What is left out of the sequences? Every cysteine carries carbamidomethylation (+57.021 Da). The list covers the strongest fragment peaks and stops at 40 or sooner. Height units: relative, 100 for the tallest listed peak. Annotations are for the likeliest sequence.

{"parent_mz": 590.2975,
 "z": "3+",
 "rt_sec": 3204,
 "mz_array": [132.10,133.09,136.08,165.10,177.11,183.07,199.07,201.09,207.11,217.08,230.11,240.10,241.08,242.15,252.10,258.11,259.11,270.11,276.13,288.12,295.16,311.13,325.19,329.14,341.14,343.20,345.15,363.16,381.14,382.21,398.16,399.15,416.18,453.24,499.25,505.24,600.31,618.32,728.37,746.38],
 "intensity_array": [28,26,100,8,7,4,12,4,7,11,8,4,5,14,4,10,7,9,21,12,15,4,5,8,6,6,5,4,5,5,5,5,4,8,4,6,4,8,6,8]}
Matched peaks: y1+ (132.10), immonium Y (136.08), internal EA-H2O (183.07), internal SE-H2O (199.07), internal EA (201.09), internal SE (217.08), internal SAA (230.11), internal QE-H2O (240.10), internal LQ (242.15), internal QE (258.11), b2-NH3+ (259.11), internal EAS-H2O (270.11), b2+ (276.13), internal EAS (288.12), y2+ (295.16), internal QEA-H2O (311.13), internal QEA (329.14), internal SAAI (343.20), b3-H2O+ (345.15), b3+ (363.16), b4-H2O+ (416.18), b5+ (505.24), b6-H2O+ (600.31), b6+ (618.32), b8-H2O+ (728.37), b8+ (746.38)
Best match: FQSAAIGALQEASEAYL
Probability correct: 90%
Modified residues: none
Chemical formula: C79H121N19O27
Intensity explained: 76%
Backbone bonds with an ion: 7 of 16
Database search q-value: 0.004
Observed mass: 1767.871 Da
Stretches of unproven order: F1-Q2, G7-A8, L9-A15

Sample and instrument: Proteins were digested with trypsin. Tandem mass spectra were obtained by HCD.